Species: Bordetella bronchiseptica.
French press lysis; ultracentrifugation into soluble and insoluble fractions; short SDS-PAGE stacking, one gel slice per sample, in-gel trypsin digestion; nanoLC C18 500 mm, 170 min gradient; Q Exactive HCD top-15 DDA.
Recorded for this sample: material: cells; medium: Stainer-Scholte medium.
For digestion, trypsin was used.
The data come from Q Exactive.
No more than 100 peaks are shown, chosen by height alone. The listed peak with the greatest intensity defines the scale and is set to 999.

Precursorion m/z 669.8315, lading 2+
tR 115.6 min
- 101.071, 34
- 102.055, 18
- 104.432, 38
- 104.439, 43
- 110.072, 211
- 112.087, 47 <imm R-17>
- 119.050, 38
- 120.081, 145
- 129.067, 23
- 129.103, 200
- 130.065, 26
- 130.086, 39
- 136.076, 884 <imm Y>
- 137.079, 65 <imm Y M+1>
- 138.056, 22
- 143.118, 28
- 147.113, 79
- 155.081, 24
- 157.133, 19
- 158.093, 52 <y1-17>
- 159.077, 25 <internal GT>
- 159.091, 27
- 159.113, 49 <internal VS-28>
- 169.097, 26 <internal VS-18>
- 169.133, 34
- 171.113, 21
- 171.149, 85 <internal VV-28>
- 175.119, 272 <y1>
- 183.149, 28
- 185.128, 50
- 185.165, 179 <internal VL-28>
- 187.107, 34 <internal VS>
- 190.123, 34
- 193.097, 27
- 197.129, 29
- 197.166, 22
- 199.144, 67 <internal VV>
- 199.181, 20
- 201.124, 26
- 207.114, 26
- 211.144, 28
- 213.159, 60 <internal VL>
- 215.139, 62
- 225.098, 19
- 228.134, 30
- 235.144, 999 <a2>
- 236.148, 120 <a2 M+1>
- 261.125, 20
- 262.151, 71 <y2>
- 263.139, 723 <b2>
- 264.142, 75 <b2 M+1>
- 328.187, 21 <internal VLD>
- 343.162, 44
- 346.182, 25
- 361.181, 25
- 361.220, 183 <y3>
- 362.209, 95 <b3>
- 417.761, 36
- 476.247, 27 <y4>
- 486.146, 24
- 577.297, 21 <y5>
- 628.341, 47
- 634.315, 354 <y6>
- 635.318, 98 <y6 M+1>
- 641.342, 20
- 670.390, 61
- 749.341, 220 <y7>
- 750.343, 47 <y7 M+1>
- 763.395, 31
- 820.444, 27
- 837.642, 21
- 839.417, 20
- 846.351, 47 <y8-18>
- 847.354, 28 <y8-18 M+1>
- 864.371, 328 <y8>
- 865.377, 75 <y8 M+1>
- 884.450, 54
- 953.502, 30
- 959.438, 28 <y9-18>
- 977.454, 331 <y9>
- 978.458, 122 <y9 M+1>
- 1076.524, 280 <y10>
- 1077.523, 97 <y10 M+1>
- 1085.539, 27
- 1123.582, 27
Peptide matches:
1. YVVLDDGTDVSR (secure, 99%)
Theoretical neutral mass: 1337.6463 Da
Mass error: +1.6 ppm
Protein match: Periplasmic-binding protein domain protein (L490_1966, A0ABR4RDQ4)
Residues: 62-73